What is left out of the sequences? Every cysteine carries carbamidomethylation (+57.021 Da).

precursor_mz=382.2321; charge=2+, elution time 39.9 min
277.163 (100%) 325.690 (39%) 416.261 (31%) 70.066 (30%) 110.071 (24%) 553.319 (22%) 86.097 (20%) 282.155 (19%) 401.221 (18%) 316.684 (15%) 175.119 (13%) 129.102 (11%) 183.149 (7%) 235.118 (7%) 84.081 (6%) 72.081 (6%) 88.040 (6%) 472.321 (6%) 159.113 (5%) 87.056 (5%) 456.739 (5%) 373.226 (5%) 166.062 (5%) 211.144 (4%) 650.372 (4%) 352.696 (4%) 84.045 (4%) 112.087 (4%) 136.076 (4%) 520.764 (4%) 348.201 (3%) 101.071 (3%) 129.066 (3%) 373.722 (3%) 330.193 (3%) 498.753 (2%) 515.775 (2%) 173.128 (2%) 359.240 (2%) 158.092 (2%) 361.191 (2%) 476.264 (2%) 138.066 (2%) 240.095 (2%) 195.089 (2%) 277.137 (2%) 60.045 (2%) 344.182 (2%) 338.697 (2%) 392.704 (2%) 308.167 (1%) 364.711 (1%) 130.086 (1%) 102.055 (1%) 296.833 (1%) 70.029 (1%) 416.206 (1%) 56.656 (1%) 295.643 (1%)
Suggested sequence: LPHGALR, probability 0.99
Monoisotopic mass: 762.4501 Da | Precursor error: -0.5 ppm | Explained intensity: 68% | Backbone bonds with an ion: 6 of 6 | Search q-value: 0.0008 | Observed mass: 762.450 Da
Ion assignments: y1 (175.119), y3 (359.240), y4 (416.261), y5 (553.319), y5^2+ (277.163), y6 (650.372), y6^2+ (325.690), b2 (211.144), b3 (348.201), b5 (476.264), y1-NH3 (158.092), b3-H2O (330.193), a2 (183.149), precursor-H2O^2+ (373.226), precursor-NH3^2+ (373.722), internal GA-CO (101.071), internal GA (129.066), internal HG (195.089), internal PH (235.118), P immonium (70.066), L/I immonium (86.097), H immonium (110.071), R-NH3 immonium (112.087)

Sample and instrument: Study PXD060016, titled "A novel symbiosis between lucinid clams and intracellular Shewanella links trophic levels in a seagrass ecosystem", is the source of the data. Recorded for this sample: organism: Loripes orbiculatus with symbionts (Candidatus Thiodiazotropha taylori, Shewanella sp.); material: gill tissue; setting: intertidal seagrass sediment. The protease here was trypsin. MS instrument: Q Exactive HF | fragmentation: HCD.